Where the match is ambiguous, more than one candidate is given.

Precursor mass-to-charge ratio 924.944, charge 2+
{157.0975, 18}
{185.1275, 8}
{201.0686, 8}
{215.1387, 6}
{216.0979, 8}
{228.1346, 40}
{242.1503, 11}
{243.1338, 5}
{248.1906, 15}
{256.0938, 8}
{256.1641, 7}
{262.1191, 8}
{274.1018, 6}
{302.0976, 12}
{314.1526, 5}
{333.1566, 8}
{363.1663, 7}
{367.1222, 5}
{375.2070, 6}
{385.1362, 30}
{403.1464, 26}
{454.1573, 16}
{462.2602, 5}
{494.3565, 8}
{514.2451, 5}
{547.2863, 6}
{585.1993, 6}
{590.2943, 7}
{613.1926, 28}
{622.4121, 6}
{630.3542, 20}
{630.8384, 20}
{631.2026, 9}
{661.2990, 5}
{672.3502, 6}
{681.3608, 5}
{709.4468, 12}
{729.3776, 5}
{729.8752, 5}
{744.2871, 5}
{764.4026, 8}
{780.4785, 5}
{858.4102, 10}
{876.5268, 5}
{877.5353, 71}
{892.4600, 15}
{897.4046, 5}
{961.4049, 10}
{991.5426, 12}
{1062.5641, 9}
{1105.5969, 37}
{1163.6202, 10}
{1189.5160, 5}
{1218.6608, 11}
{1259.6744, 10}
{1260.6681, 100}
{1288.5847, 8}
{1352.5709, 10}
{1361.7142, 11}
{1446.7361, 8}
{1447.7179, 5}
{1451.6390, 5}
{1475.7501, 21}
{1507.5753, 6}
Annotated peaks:
185.1275 → y1 +R(+10)
661.2990 → y6
961.4049 → y9 +GQD
1189.5160 → y11 +DL
1352.5709 → y12 +Y
1451.6390 → y13 +V
157.0975 → b2 +GV
897.4046 → y9-CH4SO
1288.5847 → y12-CH4SO
Proposed sequence: GVIQVYDLGQDGQGM(ox)SR(+10), probability 75%
Precursor neutral mass: 1847.873 Da

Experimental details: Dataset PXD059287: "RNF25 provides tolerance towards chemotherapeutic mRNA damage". Source organism: Homo sapiens. The study asks how cells tolerate RNA damage caused by the chemotherapeutic nucleoside analogue azacytidine, and identifies RNF25 as a resistance factor and GCN1/GCN2 as mediators of the integrated stress response. Triple-SILAC-labelled HAP1 cells of different genotypes (control AAVS, RNF25, GCN1 or GCN2 knockout) were treated with cytidine or azacytidine for 4 hours. Labels were pooled, and ubiquitylome (diGly) and phosphoproteome enrichments were analysed. Sample conditions: strain: HAP1; material: cells; dose: 5 µM; time: 4 hours; extract: diGly (ubiquitin remnant) peptide enrichment. Proteins were subjected to digestion with trypsin. Recorded with HCD fragmentation (instrument: Q Exactive Plus).